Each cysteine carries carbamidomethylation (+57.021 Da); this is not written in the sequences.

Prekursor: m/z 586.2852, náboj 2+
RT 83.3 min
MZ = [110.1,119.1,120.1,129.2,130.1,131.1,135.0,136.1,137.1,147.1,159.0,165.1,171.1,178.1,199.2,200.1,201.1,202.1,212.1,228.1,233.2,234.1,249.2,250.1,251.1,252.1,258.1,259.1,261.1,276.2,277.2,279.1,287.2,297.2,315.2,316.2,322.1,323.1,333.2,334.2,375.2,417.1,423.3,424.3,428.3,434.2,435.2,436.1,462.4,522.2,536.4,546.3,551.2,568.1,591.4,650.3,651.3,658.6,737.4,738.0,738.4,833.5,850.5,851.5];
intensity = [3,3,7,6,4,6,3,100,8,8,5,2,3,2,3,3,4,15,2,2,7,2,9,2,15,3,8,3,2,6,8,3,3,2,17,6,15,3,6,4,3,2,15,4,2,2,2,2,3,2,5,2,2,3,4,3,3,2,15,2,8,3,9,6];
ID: [Carbamyl]-DYLSNIFEK
Assignment confidence: 85%
Chemical formula: C53H78N12O18 | Calculated monoisotopic mass: 1170.5557 Da | Precursor mass error: +0.1 ppm | Bond coverage: 8 of 8 | Residues the ladder does not order: none
Fragment annotation: F immonium at 120.1, y1-H2O at 129.2, a1 at 131.1, Y immonium at 136.1, y1 at 147.1, b1 at 159.0, y2-H2O at 258.1, y2 at 276.2, b2 at 322.1, b3-H2O at 417.1, y3 at 423.3, y3 M+1 at 424.3, b3 at 435.2, b4 at 522.2, y4 at 536.4, y5 at 650.3, y6 at 737.4, y7-NH3 at 833.5, y7 at 850.5, y7 M+1 at 851.5

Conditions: enzyme=trypsin. Fragmentation by HCD. Fragments were measured at unit resolution, so match them within 0.5 m/z.